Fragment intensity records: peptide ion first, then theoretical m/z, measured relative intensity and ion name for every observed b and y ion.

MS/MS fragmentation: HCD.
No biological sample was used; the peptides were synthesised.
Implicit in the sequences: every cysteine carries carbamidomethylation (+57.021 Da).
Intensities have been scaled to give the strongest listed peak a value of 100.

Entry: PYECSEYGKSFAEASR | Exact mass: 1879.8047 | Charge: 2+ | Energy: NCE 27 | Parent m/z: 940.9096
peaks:
moz = 261.123; ab = 36.0; id = b2
moz = 333.188; ab = 16.0; id = y3
moz = 390.166; ab = 49.0; id = b3
moz = 462.231; ab = 16.0; id = y4
moz = 533.268; ab = 19.0; id = y5
moz = 550.197; ab = 19.0; id = b4
moz = 746.330; ab = 56.0; id = y13^2
moz = 766.271; ab = 15.0; id = b6
moz = 767.368; ab = 80.0; id = y7
moz = 810.852; ab = 100.0; id = y14^2
moz = 892.383; ab = 91.0; id = y15^2
moz = 895.463; ab = 17.0; id = y8
moz = 929.335; ab = 25.0; id = b7
moz = 952.485; ab = 89.0; id = y9
moz = 1114.451; ab = 15.0; id = b9
moz = 1115.548; ab = 75.0; id = y10
moz = 1244.591; ab = 19.0; id = y11
moz = 1331.623; ab = 50.0; id = y12
moz = 1491.653; ab = 44.0; id = y13
moz = 1548.631; ab = 21.0; id = b13
moz = 1620.696; ab = 19.0; id = y14

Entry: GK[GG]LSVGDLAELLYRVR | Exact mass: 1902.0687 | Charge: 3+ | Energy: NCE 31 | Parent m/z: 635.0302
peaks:
moz = 175.119; ab = 3.0; id = y1
moz = 300.167; ab = 11.0; id = b2
moz = 410.264; ab = 2.0; id = y6^2
moz = 413.251; ab = 9.0; id = b3
moz = 500.283; ab = 2.0; id = b4
moz = 566.846; ab = 9.0; id = y9^2
moz = 599.351; ab = 1.0; id = b5
moz = 624.359; ab = 1.0; id = y10^2
moz = 652.870; ab = 20.0; id = y11^2
moz = 702.404; ab = 17.0; id = y12^2
moz = 745.920; ab = 80.0; id = y13^2
moz = 802.462; ab = 100.0; id = y14^2

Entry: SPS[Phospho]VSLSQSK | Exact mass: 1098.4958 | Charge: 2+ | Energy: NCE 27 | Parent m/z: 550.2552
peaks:
moz = 147.113; ab = 22.0; id = y1
moz = 185.092; ab = 57.0; id = b2
moz = 234.145; ab = 20.0; id = y2
moz = 352.090; ab = 8.0; id = b3
moz = 362.203; ab = 8.0; id = y3
moz = 449.235; ab = 41.0; id = y4
moz = 451.159; ab = 5.0; id = b4
moz = 506.739; ab = 84.0; id = y9^2
moz = 538.191; ab = 4.0; id = b5
moz = 562.320; ab = 21.0; id = y5
moz = 649.352; ab = 100.0; id = y6
moz = 651.275; ab = 3.0; id = b6
moz = 748.420; ab = 25.0; id = y7
moz = 866.366; ab = 3.0; id = b8
moz = 915.418; ab = 28.0; id = y8

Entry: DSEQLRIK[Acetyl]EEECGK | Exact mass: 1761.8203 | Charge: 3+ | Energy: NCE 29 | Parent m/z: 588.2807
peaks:
moz = 147.113; ab = 3.0; id = y1
moz = 203.066; ab = 18.0; id = b2
moz = 204.134; ab = 7.0; id = y2
moz = 332.109; ab = 4.0; id = b3
moz = 364.165; ab = 9.0; id = y3
moz = 365.180; ab = 4.0; id = b6^2
moz = 460.167; ab = 4.0; id = b4
moz = 461.203; ab = 4.0; id = y7^2
moz = 493.208; ab = 7.0; id = y4
moz = 517.745; ab = 4.0; id = y8^2
moz = 595.795; ab = 58.0; id = y9^2
moz = 622.250; ab = 11.0; id = y5
moz = 652.337; ab = 84.0; id = y10^2
moz = 716.367; ab = 100.0; id = y11^2
moz = 729.353; ab = 6.0; id = b6
moz = 751.293; ab = 22.0; id = y6
moz = 780.888; ab = 96.0; id = y12^2
moz = 824.404; ab = 9.0; id = y13^2
moz = 842.437; ab = 3.0; id = b7
moz = 921.398; ab = 10.0; id = y7
moz = 1034.482; ab = 8.0; id = y8

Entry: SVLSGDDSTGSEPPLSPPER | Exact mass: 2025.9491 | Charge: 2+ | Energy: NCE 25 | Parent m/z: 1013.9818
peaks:
moz = 175.119; ab = 2.0; id = y1
moz = 187.108; ab = 6.0; id = b2
moz = 300.192; ab = 6.0; id = b3
moz = 387.224; ab = 3.0; id = b4
moz = 401.214; ab = 3.0; id = y3
moz = 498.267; ab = 91.0; id = y4
moz = 559.272; ab = 2.0; id = b6
moz = 585.299; ab = 23.0; id = y5
moz = 674.299; ab = 3.0; id = b7
moz = 698.383; ab = 1.0; id = y6
moz = 761.331; ab = 3.0; id = b8
moz = 795.436; ab = 7.0; id = y7
moz = 862.379; ab = 3.0; id = b9
moz = 864.390; ab = 5.0; id = y17^2
moz = 892.489; ab = 100.0; id = y8
moz = 919.400; ab = 2.0; id = b10
moz = 920.932; ab = 10.0; id = y18^2
moz = 1006.432; ab = 3.0; id = b11
moz = 1021.531; ab = 10.0; id = y9
moz = 1108.563; ab = 6.0; id = y10
moz = 1135.475; ab = 19.0; id = b12
moz = 1165.585; ab = 16.0; id = y11
moz = 1232.528; ab = 2.0; id = b13
moz = 1266.632; ab = 8.0; id = y12
moz = 1353.664; ab = 7.0; id = y13
moz = 1442.665; ab = 5.0; id = b15
moz = 1468.691; ab = 5.0; id = y14
moz = 1529.697; ab = 16.0; id = b16
moz = 1583.718; ab = 2.0; id = y15
moz = 1640.740; ab = 6.0; id = y16
moz = 1727.772; ab = 6.0; id = y17

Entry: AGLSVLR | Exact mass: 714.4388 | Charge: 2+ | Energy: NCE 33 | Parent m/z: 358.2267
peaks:
moz = 129.066; ab = 8.0; id = b2
moz = 175.119; ab = 44.0; id = y1
moz = 242.150; ab = 1.0; id = b3
moz = 288.203; ab = 13.0; id = y2
moz = 387.271; ab = 19.0; id = y3
moz = 474.303; ab = 100.0; id = y4
moz = 587.388; ab = 17.0; id = y5
moz = 644.409; ab = 34.0; id = y6

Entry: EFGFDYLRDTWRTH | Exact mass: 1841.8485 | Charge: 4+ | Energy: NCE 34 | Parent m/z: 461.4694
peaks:
moz = 156.077; ab = 15.0; id = y1
moz = 257.124; ab = 4.0; id = y2
moz = 350.680; ab = 5.0; id = y5^2
moz = 362.193; ab = 1.0; id = y8^3
moz = 413.226; ab = 4.0; id = y3
moz = 416.548; ab = 9.0; id = y9^3
moz = 454.890; ab = 11.0; id = y10^3
moz = 486.244; ab = 5.0; id = y7^2
moz = 503.913; ab = 5.0; id = y11^3
moz = 522.920; ab = 2.0; id = y12^3
moz = 542.786; ab = 20.0; id = y8^2
moz = 599.305; ab = 5.0; id = y4
moz = 624.318; ab = 47.0; id = y9^2
moz = 681.831; ab = 100.0; id = y10^2
moz = 700.353; ab = 5.0; id = y5
moz = 755.365; ab = 4.0; id = y11^2
moz = 783.876; ab = 6.0; id = y12^2
moz = 815.379; ab = 4.0; id = y6

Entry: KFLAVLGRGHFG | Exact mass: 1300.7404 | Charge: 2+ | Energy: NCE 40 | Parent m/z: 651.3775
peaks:
moz = 223.108; ab = 18.0; id = y2
moz = 276.171; ab = 18.0; id = b2
moz = 360.167; ab = 28.2; id = y3
moz = 389.255; ab = 12.8; id = b3
moz = 417.188; ab = 15.4; id = y4
moz = 460.292; ab = 7.7; id = b4
moz = 559.360; ab = 5.1; id = b5
moz = 573.289; ab = 5.1; id = y5
moz = 630.311; ab = 41.0; id = y6
moz = 743.395; ab = 66.7; id = y7
moz = 842.463; ab = 53.9; id = y8
moz = 913.500; ab = 100.0; id = y9
moz = 1026.584; ab = 82.1; id = y10
moz = 1173.653; ab = 41.0; id = y11

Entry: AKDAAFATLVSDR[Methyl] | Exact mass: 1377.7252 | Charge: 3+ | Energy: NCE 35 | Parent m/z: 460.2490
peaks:
moz = 189.135; ab = 50.0; id = y1
moz = 200.139; ab = 10.0; id = b2
moz = 304.162; ab = 7.0; id = y2
moz = 315.166; ab = 4.0; id = b3
moz = 386.203; ab = 11.0; id = b4
moz = 391.194; ab = 76.0; id = y3
moz = 457.241; ab = 9.0; id = b5
moz = 490.262; ab = 100.0; id = y4
moz = 603.346; ab = 32.0; id = y5
moz = 604.309; ab = 20.0; id = b6
moz = 675.346; ab = 12.0; id = b7
moz = 704.394; ab = 13.0; id = y6
moz = 775.431; ab = 3.0; id = y7
moz = 776.394; ab = 8.0; id = b8

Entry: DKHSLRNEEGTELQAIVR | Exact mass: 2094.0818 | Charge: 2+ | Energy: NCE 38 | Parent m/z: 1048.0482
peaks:
moz = 175.119; ab = 75.0; id = y1
moz = 381.188; ab = 13.0; id = b3
moz = 458.309; ab = 9.0; id = y4
moz = 586.367; ab = 8.0; id = y5
moz = 634.305; ab = 10.0; id = b11^2
moz = 698.826; ab = 19.0; id = b12^2
moz = 699.451; ab = 21.0; id = y6
moz = 755.368; ab = 11.0; id = b13^2
moz = 819.398; ab = 10.0; id = b14^2
moz = 857.958; ab = 9.0; id = y15^2
moz = 926.487; ab = 10.0; id = y16^2
moz = 986.563; ab = 19.0; id = y9
moz = 990.535; ab = 100.0; id = y17^2
moz = 1115.605; ab = 15.0; id = y10
moz = 1358.691; ab = 10.0; id = y12

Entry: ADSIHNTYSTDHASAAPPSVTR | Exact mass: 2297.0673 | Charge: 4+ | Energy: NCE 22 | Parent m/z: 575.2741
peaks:
moz = 187.071; ab = 1.0; id = b2
moz = 280.164; ab = 3.0; id = y5^2
moz = 328.690; ab = 48.0; id = y6^2
moz = 375.235; ab = 2.0; id = y3
moz = 462.267; ab = 8.0; id = y4
moz = 559.320; ab = 34.0; id = y5
moz = 656.373; ab = 6.0; id = y6
moz = 698.844; ab = 2.0; id = y14^2
moz = 704.675; ab = 3.0; id = y20^3
moz = 707.305; ab = 1.0; id = b13^2
moz = 750.821; ab = 3.0; id = b14^2
moz = 786.340; ab = 19.0; id = b15^2
moz = 821.858; ab = 100.0; id = b16^2

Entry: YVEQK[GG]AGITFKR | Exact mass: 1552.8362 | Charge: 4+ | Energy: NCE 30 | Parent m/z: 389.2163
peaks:
moz = 175.119; ab = 25.0; id = y1
moz = 225.645; ab = 4.0; id = y3^2
moz = 263.139; ab = 21.0; id = b2
moz = 276.169; ab = 33.0; id = y4^2
moz = 303.214; ab = 17.0; id = y2
moz = 332.711; ab = 8.0; id = y5^2
moz = 361.221; ab = 29.0; id = y6^2
moz = 388.228; ab = 2.0; id = y9^3
moz = 392.182; ab = 5.0; id = b3
moz = 396.740; ab = 47.0; id = y7^2
moz = 450.282; ab = 43.0; id = y3
moz = 464.265; ab = 1.0; id = y11^3
moz = 517.809; ab = 10.0; id = y8^2
moz = 520.240; ab = 2.0; id = b4
moz = 551.330; ab = 100.0; id = y4
moz = 581.838; ab = 4.0; id = y9^2
moz = 646.359; ab = 4.0; id = y10^2
moz = 664.414; ab = 9.0; id = y5
moz = 690.370; ab = 5.0; id = b11^2
moz = 721.436; ab = 32.0; id = y6
moz = 792.473; ab = 26.0; id = y7
moz = 1034.611; ab = 1.0; id = y8